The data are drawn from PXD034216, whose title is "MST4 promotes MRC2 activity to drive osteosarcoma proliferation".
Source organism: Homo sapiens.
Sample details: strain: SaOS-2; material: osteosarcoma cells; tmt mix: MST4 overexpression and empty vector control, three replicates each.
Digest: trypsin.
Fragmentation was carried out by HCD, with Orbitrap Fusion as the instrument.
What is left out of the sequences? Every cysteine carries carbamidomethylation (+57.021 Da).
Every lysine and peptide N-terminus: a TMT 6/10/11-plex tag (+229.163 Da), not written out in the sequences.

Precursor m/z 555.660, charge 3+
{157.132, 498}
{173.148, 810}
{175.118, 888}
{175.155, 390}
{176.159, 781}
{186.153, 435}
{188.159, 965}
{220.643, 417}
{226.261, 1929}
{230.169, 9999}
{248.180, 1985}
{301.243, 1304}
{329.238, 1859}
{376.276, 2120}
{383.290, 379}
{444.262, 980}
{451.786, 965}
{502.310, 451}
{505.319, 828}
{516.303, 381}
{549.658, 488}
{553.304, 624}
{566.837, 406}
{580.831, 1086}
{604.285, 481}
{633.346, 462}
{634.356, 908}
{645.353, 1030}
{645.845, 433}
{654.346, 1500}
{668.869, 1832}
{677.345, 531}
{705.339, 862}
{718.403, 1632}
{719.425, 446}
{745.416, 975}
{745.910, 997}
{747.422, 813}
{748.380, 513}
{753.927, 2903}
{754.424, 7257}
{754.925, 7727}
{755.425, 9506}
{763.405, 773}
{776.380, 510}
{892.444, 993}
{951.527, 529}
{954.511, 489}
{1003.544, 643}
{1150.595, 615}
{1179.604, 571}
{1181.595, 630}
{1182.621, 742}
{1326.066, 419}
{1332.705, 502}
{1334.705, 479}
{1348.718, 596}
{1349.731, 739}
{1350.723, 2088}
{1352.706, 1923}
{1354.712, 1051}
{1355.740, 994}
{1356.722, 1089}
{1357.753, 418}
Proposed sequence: VSKEEEEK
Confidence: 0.99
Other candidates: none
Mods: only the fixed ones | Elemental formula: C64[13C]12H128N13[15N]3O24 | Monoisotopic mass: 1663.9601 Da | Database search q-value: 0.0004 | Stretches of unproven order: S2-K3
Fragment matches:
230.17	intact tag
301.24	a1
329.24	b1
376.28	y1
451.79	b4^2
505.32	y2
516.30	b5^2
549.66	p-H2O^3
580.83	b6^2
634.36	y3
645.35	b7^2
668.87	y7^2
763.41	y4
892.44	y5